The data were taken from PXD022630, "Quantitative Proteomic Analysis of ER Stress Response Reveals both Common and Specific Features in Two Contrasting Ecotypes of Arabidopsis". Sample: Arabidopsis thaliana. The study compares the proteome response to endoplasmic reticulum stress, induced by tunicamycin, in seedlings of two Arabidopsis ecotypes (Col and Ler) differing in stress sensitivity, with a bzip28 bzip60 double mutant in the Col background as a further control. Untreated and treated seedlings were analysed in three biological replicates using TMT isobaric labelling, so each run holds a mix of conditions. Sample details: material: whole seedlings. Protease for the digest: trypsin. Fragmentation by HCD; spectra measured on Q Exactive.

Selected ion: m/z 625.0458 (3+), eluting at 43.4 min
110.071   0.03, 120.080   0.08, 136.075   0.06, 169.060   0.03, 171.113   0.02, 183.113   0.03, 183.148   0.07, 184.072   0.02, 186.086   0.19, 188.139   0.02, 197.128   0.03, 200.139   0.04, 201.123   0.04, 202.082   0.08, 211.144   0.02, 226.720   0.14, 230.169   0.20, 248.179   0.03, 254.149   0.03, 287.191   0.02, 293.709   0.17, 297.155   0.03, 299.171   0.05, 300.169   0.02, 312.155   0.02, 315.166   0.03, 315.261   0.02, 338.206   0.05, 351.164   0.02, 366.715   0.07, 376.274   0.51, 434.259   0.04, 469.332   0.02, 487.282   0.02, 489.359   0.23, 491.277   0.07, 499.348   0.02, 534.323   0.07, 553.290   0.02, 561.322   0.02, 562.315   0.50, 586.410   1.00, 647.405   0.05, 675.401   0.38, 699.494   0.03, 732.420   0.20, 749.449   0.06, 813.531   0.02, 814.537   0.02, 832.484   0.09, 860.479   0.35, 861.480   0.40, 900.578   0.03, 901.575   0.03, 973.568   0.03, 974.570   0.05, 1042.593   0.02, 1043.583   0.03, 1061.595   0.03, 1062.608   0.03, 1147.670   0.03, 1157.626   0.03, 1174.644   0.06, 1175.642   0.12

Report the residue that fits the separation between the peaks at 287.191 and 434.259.
Peak-to-peak difference 147.068; matches phenylalanine (F), residue mass 147.068.

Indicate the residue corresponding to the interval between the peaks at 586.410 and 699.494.
With a residue mass of 113.084, leucine or isoleucine (L/I) matches the gap of 113.084.

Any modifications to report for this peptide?
Yes. Reportable: a TMT 6/10/11-plex tag on the N-terminus and a TMT 6/10/11-plex tag on K14.

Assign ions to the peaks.
376.274 [y1 +K(+229.16)], 489.359 [y2 +L], 586.410 [y3 +P], 293.709 [y3(2+)], 699.494 [y4 +I], 813.531 [y5 +N], 287.191 [b1 +(+229.16)-G], 434.259 [b2 +F], 491.277 [b3 +G], 562.315 [b4 +A], 675.401 [b5 +L], 732.420 [b6 +G], 860.479 [b7 +Q], 973.568 [b8 +L], 1174.644 [b10 +SN], 647.405 [y10-18(2+)], 1042.593 [b9-18], 534.323 [a4], 832.484 [a7], 171.113 [int LG], 183.113 [int LS-18], 183.148 [int IP-28], 184.072 [int SN-18], 186.086 [int GQ], 201.123 [int LS], 202.082 [int SN], 211.144 [int IP], 297.155 [int LSN-18], 299.171 [int LGQ], 315.166 [int LSN], 120.080 [Imm-F], 230.169 [cleaved tag], 300.169 [int LGQ M+1], 1043.583 [b9-18 M+1]

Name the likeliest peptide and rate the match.
(+229.16)-GFGALGQLSNIPLK(+229.16) (confident)

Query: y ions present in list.
y1, y2, y3, y4 and y5.

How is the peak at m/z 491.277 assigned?
Peak m/z 491.277 -> b3: the first 3 residues (GFG), charge 1+.

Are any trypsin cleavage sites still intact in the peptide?
None.

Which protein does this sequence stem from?
Alpha-amylase 3, chloroplastic (AMY3, Q94A41), residues 229 to 242; number of other genes with the same peptide: 1.